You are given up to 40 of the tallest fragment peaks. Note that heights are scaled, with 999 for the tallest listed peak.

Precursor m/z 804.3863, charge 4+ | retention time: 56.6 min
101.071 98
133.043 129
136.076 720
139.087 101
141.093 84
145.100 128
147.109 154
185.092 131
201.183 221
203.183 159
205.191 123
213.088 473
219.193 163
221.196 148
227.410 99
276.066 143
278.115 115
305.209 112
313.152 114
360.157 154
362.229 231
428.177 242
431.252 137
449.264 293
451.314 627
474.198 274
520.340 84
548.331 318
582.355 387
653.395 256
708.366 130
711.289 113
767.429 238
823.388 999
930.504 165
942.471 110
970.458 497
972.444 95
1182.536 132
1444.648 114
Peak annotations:
- 101.07: immonium Q
- 133.04: immonium C(cam)
- 136.08: immonium Y
- 185.09: int. PS
- 213.09: int. PD
- 276.07: int. C[+57.0215]D
- 278.12: int. YN
- 305.21: intact tag
- 313.15: int. PSQ
- 360.16: int. DFP
- 362.23: b1
- 428.18: int. PSQD
- 431.25: b2-H2O
- 449.26: b2
- 451.31: y1
- 474.20: int. PDFN
- 520.34: a3
- 548.33: b3
- 582.36: y2
- 653.40: y3
- 708.37: b4
- 767.43: y4
- 823.39: b5
- 930.50: y5
- 970.46: b6
- 1182.54: b8
Top candidate: [+304.2054]-GSVC[+57.0215]DFPDFNPSQDAETLYNAMK[+304.2054] (prob. 99%)
Formula: C126[13C]14H212N34[15N]2O46S2; Calculated monoisotopic mass: 3213.5208 Da; Mass error: -1.5 ppm; Explained intensity: 80%; Bonds covered: 12 of 22; Residues whose order the peaks leave open: P7-D8, F9-L18

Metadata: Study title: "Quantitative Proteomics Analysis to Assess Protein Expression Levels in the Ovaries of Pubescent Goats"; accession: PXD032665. organism=Capra hircus. Experimental condition: strain: Anhui white goat; material: ovary; itraq mix: prepubertal and pubertal ovaries. The peptides come from proteins digested with trypsin. Acquired on Q Exactive HF.